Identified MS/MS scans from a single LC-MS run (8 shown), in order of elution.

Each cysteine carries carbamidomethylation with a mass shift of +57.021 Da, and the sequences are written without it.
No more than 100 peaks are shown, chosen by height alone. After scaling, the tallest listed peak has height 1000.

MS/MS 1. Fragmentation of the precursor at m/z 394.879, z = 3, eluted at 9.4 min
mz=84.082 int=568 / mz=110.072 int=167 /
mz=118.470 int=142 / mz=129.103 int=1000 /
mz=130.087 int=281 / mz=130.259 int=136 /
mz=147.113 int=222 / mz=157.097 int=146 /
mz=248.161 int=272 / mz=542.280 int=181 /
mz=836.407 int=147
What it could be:
- VGHRVEEQTK (high)
Modified residues: none; Theoretical neutral mass: 1181.6153 Da; Explained intensity: 87%; Measured neutral mass: 1181.615 Da
Fragment annotation: 84.082 immonium K-NH3, 110.072 immonium H, 129.103 a2, 130.087 y1-NH3, 147.113 y1, 157.097 b2, 248.161 y2, 542.280 y9++

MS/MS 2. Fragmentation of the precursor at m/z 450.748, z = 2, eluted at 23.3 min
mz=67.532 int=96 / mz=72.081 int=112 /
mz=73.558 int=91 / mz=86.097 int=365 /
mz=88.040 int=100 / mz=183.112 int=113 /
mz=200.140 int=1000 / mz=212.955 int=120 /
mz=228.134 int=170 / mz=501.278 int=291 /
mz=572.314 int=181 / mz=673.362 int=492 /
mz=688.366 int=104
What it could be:
- NLTAASPAR (high)
Modified residues: none; Theoretical neutral mass: 899.4825 Da; Explained intensity: 77%; Measured neutral mass: 899.481 Da
Fragment annotation: 86.097 immonium L/I, 200.140 a2, 228.134 b2, 501.278 y5, 572.314 y6, 673.362 y7

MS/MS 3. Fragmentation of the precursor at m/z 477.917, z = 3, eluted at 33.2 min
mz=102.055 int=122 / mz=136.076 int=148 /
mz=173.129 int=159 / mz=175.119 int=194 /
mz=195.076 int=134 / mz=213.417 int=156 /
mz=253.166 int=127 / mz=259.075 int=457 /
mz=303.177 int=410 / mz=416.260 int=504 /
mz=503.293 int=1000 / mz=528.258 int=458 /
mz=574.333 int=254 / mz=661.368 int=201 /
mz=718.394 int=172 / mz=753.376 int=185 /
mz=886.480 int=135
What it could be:
- EM(ox)LRPAGSASLQR (very high)
Modified residues: oxidation on M2; Theoretical neutral mass: 1430.7300 Da; Explained intensity: 85%; Measured neutral mass: 1430.729 Da
Fragment annotation: 102.055 a1, 175.119 y1, 259.075 b2-H2O, 303.177 y2, 416.260 y3, 503.293 y4, 528.258 b4-H2O, 574.333 y5, 661.368 y6, 718.394 y7, 753.376 b7-H2O, 886.480 y9

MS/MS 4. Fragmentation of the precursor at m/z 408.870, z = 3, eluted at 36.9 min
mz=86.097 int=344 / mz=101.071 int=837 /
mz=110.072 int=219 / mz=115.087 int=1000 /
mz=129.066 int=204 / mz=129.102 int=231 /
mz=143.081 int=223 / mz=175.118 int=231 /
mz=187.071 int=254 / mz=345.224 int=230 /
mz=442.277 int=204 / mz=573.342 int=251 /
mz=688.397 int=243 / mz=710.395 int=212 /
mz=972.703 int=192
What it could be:
- AADADAHLDGIR (high)
Modified residues: none; Theoretical neutral mass: 1223.5895 Da; Explained intensity: 61%; Measured neutral mass: 1223.588 Da
Fragment annotation: 86.097 immonium L/I, 110.072 immonium H, 115.087 a2, 143.081 b2, 175.118 y1, 187.071 internal-AD, 345.224 y3, 573.342 y5, 710.395 y6

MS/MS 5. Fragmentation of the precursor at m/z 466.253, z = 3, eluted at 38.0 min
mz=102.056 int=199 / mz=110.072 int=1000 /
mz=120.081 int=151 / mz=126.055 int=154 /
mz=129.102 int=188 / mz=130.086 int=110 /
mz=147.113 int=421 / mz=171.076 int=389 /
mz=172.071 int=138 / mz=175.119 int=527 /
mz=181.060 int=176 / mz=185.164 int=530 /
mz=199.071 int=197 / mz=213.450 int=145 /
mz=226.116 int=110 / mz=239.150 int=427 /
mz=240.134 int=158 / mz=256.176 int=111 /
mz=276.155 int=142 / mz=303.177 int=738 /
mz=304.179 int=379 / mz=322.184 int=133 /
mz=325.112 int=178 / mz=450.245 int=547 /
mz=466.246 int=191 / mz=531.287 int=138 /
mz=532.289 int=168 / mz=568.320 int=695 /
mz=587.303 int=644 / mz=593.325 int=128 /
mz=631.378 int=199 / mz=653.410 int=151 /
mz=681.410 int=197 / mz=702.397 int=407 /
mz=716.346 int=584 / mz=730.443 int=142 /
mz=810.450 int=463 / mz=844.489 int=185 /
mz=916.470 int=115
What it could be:
- VRPQSIEHQFR (very high)
Modified residues: none; Theoretical neutral mass: 1395.7371 Da; Explained intensity: 53%; Measured neutral mass: 1395.737 Da
Fragment annotation: 102.056 immonium E, 110.072 immonium H, 120.081 b2-NH3++, 175.119 y1, 226.116 internal-PQ, 239.150 b2-NH3, 256.176 b2, 276.155 b5-NH3++, 322.184 y2, 450.245 y3, 568.320 b5, 587.303 y4, 653.410 a6, 681.410 b6, 716.346 y5, 810.450 b7, 916.470 y7

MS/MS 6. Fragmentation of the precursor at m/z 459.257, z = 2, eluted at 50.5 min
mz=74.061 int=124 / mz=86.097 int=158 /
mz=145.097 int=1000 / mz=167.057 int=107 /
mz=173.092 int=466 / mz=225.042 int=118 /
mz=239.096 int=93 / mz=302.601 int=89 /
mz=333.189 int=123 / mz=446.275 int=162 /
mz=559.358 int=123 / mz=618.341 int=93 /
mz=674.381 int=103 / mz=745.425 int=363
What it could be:
- TAADLLGTR (very high)
Modified residues: none; Theoretical neutral mass: 916.4978 Da; Explained intensity: 84%; Measured neutral mass: 916.499 Da
Fragment annotation: 74.061 a1, 86.097 immonium L/I, 145.097 a2, 173.092 b2, 333.189 y3, 446.275 y4, 559.358 y5, 674.381 y6, 745.425 y7

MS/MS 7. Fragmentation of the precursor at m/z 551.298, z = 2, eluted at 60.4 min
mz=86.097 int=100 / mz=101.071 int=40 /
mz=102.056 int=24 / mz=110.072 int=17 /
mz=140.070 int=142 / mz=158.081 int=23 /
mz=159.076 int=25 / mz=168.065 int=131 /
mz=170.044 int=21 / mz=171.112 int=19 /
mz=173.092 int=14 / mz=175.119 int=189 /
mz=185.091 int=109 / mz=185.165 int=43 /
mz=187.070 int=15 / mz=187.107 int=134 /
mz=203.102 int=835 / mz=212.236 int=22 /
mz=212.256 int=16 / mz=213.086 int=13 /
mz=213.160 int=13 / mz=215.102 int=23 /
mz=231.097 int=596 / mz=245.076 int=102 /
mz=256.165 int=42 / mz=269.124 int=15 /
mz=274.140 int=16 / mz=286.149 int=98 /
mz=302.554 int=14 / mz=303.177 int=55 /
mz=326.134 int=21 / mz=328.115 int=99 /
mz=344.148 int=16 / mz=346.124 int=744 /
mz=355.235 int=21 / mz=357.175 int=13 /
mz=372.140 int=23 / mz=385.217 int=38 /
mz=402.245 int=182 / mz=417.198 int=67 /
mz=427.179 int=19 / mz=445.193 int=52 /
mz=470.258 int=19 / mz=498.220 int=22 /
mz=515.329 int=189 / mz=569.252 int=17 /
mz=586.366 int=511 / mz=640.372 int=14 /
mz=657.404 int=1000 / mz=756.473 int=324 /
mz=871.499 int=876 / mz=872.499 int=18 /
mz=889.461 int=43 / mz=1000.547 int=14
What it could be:
- TEDVAALVQR (very high)
Modified residues: none; Theoretical neutral mass: 1100.5826 Da; Explained intensity: 91%; Measured neutral mass: 1100.581 Da
Fragment annotation: 86.097 immonium L/I, 101.071 immonium Q, 102.056 immonium E, 171.112 internal-VA, 175.119 y1, 185.165 internal-LV-CO, 187.107 internal-DV-CO, 203.102 a2, 213.086 b2-H2O, 213.160 internal-LV, 215.102 internal-DV, 231.097 b2, 245.076 internal-ED, 256.165 internal-AAL, 286.149 y2-NH3, 303.177 y2, 326.134 internal-EDV-H2O, 328.115 b3-H2O, 344.148 internal-EDV, 346.124 b3, 355.235 internal-VAAL, 357.175 internal-DVAA, 385.217 y3-NH3, 402.245 y3, 417.198 a4, 427.179 b4-H2O, 445.193 b4, 498.220 b5-H2O, 515.329 y4, 569.252 b6-H2O, 586.366 y5, 640.372 y6-NH3, 657.404 y6, 756.473 y7, 871.499 y8, 872.499 y8 iso1, 1000.547 y9

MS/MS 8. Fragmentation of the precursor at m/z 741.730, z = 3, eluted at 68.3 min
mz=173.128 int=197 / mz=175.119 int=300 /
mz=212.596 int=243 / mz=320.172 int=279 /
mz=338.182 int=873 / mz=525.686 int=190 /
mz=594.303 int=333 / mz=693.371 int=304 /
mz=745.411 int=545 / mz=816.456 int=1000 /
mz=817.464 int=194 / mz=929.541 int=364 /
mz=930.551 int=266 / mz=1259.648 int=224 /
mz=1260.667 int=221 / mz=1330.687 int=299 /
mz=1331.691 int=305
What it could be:
- SIHAGQVTVADGSALAAEKLER (high)
Modified residues: none; Theoretical neutral mass: 2222.1655 Da; Explained intensity: 89%; Measured neutral mass: 2222.168 Da
Fragment annotation: 173.128 a2, 175.119 y1, 320.172 b3-H2O, 338.182 b3, 594.303 b6, 693.371 b7, 745.411 y6, 816.456 y7, 817.464 y7 iso1, 929.541 y8, 930.551 y8 iso1, 1259.648 y12, 1330.687 y13, 1331.691 y13 iso1

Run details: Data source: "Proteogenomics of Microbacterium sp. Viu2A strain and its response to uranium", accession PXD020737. Taxonomy: Microbacterium sp. The sample: strain: Viu2A. Peptides were generated by digestion with trypsin. The measurements were made on Q Exactive HF.